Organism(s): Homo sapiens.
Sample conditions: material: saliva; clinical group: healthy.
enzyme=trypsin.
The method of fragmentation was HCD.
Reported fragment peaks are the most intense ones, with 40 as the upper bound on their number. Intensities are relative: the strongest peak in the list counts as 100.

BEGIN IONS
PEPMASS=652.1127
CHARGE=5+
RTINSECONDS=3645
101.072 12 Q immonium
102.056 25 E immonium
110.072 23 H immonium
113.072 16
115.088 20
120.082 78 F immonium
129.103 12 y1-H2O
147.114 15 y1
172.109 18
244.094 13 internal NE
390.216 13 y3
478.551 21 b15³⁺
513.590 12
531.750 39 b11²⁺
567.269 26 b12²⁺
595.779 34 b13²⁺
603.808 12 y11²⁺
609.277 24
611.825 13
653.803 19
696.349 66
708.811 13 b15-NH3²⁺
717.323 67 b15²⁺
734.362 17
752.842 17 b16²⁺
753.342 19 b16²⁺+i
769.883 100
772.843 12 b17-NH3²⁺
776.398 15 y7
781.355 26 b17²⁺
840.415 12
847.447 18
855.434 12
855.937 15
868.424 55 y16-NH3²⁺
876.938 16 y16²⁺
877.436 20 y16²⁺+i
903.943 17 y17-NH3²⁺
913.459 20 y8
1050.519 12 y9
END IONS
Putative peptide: FGQGAHHAAGQAGNEAGRFGQ(deam)GVHHGLSEGWK (0.60); else FGQGAHHAAGQAGNEAGR(cit)FGQGVHHGLSEGWK (0.25)
Organism: Homo sapiens